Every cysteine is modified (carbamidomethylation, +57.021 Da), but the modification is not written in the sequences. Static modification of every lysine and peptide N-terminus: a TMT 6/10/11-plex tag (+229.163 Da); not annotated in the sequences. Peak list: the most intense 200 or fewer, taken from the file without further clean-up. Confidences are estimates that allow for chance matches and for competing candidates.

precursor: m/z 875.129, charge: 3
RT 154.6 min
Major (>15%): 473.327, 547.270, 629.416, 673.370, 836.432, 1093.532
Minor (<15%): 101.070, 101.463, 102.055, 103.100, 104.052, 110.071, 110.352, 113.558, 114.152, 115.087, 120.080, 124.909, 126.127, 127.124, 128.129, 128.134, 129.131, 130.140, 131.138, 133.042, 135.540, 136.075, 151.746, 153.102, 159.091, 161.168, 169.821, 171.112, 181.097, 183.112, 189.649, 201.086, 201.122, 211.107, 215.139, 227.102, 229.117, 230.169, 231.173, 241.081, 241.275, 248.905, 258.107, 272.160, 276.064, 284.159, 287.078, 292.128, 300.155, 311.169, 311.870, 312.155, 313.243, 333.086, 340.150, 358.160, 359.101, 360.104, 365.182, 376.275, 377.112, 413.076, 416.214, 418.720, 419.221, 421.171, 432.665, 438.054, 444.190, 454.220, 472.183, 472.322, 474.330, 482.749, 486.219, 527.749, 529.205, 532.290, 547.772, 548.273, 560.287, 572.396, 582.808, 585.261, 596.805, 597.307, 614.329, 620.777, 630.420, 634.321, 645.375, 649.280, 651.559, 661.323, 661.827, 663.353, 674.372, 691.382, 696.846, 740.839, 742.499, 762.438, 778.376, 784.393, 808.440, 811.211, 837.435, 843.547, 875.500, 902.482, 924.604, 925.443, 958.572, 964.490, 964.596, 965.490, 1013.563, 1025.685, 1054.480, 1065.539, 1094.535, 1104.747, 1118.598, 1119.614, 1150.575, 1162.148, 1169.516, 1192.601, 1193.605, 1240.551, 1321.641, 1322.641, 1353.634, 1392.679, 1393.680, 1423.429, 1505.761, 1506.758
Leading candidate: NSEIYQEVEAICDTLGVPK (firm, 99%)
Formula: C109[13C]8H189N25[15N]2O38S
Calculated mass: 2622.3617 Da
Explained intensity: 72%
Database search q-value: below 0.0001
Organism: Felis catus
Neutral mass: 2622.365 Da
Stretches of unproven order: N1-E3
Peak assignments: 473.33 (y(2)), 673.37 (b(4)), 1093.53 (b(7)), 629.42 (y(4)), 836.43 (b(5)), 964.49 (b(6)), 474.33 (y(2) isotope), 376.28 (y(1)), 230.17 (tag ion), 1392.68 (b(10)), 560.29 (b(3)), 1321.64 (b(9)), 1094.54 (b(7) isotope), 1192.60 (b(8)), 131.14 (reporter), 359.10 (int(CDT-H2O)), 127.12 (reporter), 1393.68 (b(10) isotope), 129.13 (reporter), 126.13 (reporter), 136.08 (Y immonium), 572.40 (y(3)), 1193.61 (b(8) isotope), 128.13 (reporter), 630.42 (y(4) isotope), 674.37 (b(4) isotope), 837.44 (b(5) isotope), 377.11 (int(CDT)), 258.11 (int(QE)), 229.12 (int(EV)), 965.49 (b(6) isotope), 1505.76 (b(11)), 1118.60 (y(8)), 1322.64 (b(9) isotope), 276.06 (int(CD)), 742.50 (y(5)), 292.13 (int(YQ)), 130.14 (reporter), 421.17 (int(YQE)), 1506.76 (b(11) isotope), 645.38 (a(4)), 201.12 (int(EV-CO)), 486.22 (int(QEVE)), 843.55 (y(6)), 340.15 (int(EVE-H2O)), 215.14 (int(TL)), 958.57 (y(7)), 1065.54 (a(7)), 300.16 (int(VEA)), 102.06 (E immonium), 201.09 (int(EA)), 101.07 (Q immonium), 808.44 (a(5)), 272.16 (int(TLG)), 133.04 (C(cam) immonium), 231.17 (tag ion isotope), 532.29 (a(3)), 171.11 (int(LG)), 211.11 (int(EV-H2O)), 358.16 (int(EVE)), 360.10 (int(CDT-H2O) isotope), 128.13 (reporter)

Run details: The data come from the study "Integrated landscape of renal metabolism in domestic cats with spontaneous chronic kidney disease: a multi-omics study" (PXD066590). Source organism: Felis catus. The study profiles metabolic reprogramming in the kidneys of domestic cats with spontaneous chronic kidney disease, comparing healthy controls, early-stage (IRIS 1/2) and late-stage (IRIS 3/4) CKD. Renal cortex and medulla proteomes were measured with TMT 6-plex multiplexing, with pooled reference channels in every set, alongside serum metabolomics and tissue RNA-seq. The sample: material: kidney cortex. Enzyme: trypsin. Mass spectrometer used: Orbitrap Fusion Lumos.